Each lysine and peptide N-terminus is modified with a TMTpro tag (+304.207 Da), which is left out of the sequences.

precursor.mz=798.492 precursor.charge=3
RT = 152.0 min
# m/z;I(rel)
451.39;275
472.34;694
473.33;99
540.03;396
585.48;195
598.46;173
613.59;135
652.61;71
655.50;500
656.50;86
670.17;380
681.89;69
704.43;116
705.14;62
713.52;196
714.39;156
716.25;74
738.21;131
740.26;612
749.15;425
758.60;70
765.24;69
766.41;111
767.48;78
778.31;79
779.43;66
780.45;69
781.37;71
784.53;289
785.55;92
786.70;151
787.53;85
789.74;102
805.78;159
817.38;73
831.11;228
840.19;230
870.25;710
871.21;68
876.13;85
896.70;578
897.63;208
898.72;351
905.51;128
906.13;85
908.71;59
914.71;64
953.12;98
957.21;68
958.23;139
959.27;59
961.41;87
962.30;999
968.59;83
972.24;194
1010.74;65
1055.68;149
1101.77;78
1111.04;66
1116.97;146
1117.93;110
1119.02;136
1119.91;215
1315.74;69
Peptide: KIIDFLSALEGFK, very high, 99%
Mods: only the fixed ones
Elemental formula: C95[13C]21H188N18[15N]6O28
Calculated mass: 2392.4552 Da
Backbone bonds with an ion: 10 of 12
From protein: DNA mismatch repair protein Msh6 (MSH6, P52701)
Protein's organism: Homo sapiens
Precursor neutral mass: 2392.454 Da
Order not shown by the fragments: K1-I3
Peak assignments: 870.25 -> b10(2+), 740.26 -> b8-H2O(2+), 655.50 -> y3, 749.15 -> b8(2+), 540.03 -> b4(2+), 670.17 -> b6(2+), 898.72 -> b11(2+), 784.53 -> y4, 451.39 -> y1, 897.63 -> y5, 713.52 -> b7(2+), 972.24 -> b12(2+), 598.46 -> y2, 805.78 -> b9(2+), 1055.68 -> y7, 613.59 -> b5(2+), 766.41 -> y4-H2O, 785.55 -> y4 isotope, 656.50 -> y3 isotope, 968.59 -> y6, 716.25 -> y10(2+), 1315.74 -> y9

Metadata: The specimen is from Homo sapiens. HEK293T cells were subjected to Torin1 treatment or withdrawal of single amino acids, and newly synthesized proteins were labelled with azidohomoalanine, enriched on streptavidin and quantified by TMTpro 16plex. Conditions of this sample: strain: HEK293T; material: cultured cells; extract: AHA-labelled newly synthesized proteins, streptavidin enrichment. Peptides were generated by digestion with trypsin. These are CID spectra acquired on Orbitrap Fusion Lumos. The fragment scans are low resolution (about ±0.5 m/z).